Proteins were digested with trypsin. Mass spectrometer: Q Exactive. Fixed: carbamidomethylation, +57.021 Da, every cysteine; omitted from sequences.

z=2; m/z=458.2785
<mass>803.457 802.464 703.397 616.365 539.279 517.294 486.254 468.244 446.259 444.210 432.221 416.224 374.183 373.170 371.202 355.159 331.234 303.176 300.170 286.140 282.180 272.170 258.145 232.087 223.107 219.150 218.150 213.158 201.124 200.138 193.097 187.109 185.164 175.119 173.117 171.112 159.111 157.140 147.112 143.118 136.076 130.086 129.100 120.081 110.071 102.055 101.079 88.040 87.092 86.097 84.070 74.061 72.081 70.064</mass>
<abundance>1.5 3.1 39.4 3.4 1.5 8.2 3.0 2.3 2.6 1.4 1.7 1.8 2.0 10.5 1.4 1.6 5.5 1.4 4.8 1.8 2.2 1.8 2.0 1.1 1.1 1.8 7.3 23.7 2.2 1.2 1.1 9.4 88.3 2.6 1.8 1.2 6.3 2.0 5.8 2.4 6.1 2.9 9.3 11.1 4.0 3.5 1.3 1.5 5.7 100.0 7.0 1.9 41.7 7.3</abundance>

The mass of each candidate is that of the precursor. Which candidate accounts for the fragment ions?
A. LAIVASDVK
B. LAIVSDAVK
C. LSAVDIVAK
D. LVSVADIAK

Choose D, LVSVADIAK. Matched b and y ions per candidate: 2 for A, 2 for B, 5 for C and 9 for D.

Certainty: almost certain, 99%
Fragment matches: {"72.081": "imm(V)", "86.097": "imm(L/I)", "88.040": "imm(D)", "129.100": "y1-18", "130.086": "y1-17", "143.118": "VA-28 internal", "147.112": "y1", "171.112": "VA internal", "185.164": "a2", "200.138": "y2-18", "201.124": "y2-17", "213.158": "b2", "218.150": "y2", "258.145": "SVA internal", "282.180": "b3-18", "286.140": "VAD internal", "300.170": "y6-17^2+", "331.234": "y3", "373.170": "SVAD internal", "446.259": "y4", "517.294": "y5", "616.365": "y6", "703.397": "y7", "802.464": "y8"}